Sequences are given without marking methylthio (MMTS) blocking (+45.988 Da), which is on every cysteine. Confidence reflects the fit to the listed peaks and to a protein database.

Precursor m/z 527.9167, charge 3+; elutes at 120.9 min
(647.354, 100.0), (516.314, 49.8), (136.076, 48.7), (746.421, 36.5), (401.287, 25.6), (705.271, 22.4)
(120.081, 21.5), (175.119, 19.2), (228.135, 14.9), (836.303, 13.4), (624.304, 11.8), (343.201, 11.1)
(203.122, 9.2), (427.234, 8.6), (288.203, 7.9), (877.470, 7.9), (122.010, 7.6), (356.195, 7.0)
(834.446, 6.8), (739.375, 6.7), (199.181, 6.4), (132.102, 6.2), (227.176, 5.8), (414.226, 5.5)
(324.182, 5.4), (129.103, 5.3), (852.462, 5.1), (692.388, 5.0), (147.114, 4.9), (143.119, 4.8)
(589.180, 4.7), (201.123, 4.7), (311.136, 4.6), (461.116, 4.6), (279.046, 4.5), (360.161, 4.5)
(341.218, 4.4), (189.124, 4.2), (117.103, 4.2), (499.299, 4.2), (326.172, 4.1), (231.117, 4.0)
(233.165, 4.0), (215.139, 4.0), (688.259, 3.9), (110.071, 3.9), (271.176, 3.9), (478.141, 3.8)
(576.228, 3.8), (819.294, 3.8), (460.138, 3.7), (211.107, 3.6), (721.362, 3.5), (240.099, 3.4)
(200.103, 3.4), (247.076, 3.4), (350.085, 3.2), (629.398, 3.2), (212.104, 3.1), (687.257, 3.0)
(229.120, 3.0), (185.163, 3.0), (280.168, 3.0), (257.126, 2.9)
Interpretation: VQQACEMVMDILR [0.99]
PTMs: only the fixed ones | Theoretical neutral mass: 1580.7183 Da | Intensity explained: 64% | Bonds covered: 11 of 12 | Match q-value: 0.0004 | Protein: Far upstream element-binding protein 2 (Khsrp, Q99PF5) | Taxon: Rattus norvegicus | Stretches of unproven order: V1-Q2
Matched peaks: y1 at 175.12; int. IL-CO at 199.18; int. QA at 200.10; int. DI-CO at 201.12; int. MV-CO at 203.12; b2-NH3 at 211.11; int. IL at 227.18; b2 at 228.14; int. DI at 229.12; int. MV at 231.12; int. MD at 247.08; int. QQ at 257.13; y2-NH3 at 271.18; int. CE at 279.05; y2 at 288.20; y5(2+) at 324.18; int. ACE at 350.09; b3 at 356.20; int. EMV at 360.16; y3 at 401.29; b4 at 427.23; int. QACE at 478.14; y4 at 516.31; b5 at 576.23; y5 at 647.35; b6-H2O at 687.26; b6 at 705.27; y6 at 746.42; b7-NH3 at 819.29; b7 at 836.30; y7 at 877.47

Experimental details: Biological source: Rattus norvegicus. The sample: strain: BXH6 recombinant inbred; material: liver; genotype: Tuft1 nonsense mutant. Digestion enzyme: trypsin. The peptide ions were fragmented by HCD; the mass spectrometer was Orbitrap Exploris 480.